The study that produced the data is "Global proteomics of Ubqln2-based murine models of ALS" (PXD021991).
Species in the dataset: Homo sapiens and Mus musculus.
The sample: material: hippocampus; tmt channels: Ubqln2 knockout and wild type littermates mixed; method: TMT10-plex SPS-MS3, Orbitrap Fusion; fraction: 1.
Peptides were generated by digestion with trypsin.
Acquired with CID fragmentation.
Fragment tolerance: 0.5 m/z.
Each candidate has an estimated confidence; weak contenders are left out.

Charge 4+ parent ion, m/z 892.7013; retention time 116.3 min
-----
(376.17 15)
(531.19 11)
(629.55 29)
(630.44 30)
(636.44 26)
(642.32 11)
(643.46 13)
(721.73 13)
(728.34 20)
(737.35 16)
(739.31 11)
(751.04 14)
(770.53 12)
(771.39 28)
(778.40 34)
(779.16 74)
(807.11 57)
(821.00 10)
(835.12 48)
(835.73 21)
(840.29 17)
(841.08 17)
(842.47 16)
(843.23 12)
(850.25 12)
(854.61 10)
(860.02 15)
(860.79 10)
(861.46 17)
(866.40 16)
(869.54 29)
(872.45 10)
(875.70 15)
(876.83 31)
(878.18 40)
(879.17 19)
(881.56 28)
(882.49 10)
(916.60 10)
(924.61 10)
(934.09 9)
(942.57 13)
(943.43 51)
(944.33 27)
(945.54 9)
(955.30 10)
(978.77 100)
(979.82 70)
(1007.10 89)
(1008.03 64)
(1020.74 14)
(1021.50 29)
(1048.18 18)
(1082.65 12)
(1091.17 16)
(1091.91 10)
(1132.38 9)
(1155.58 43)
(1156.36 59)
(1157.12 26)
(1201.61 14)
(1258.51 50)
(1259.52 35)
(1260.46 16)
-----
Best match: [TMT6plex]-LPHNATTGYEELLSEAGPAEPTDSSGALQGGLR 0.90
PTMs: a TMT 6/10/11-plex tag on the N-terminus
Molecular formula: C150[13C]4H244N41[15N]O55
Calculated mass: 3566.7692 Da
Bonds covered: 8 of 32
Residues the ladder does not order: L1-G8, Y9-L13, S14-E15, G17-A19, P21-S25, G26-A27, L28-R33
Peaks accounted for:
m/z 643.46: y6
m/z 771.39: y8
m/z 1258.51: y13
m/z 807.11: y17^2
m/z 842.47: y18^2
m/z 1021.50: b8
m/z 835.12: b13^2
m/z 943.43: b15^2
m/z 978.77: b16^2
m/z 1091.17: b19^2
m/z 1155.58: b20^2
m/z 778.40: y16^2 or b12^2
m/z 1007.10: y21^2 or b17^2
m/z 1259.52: y13+i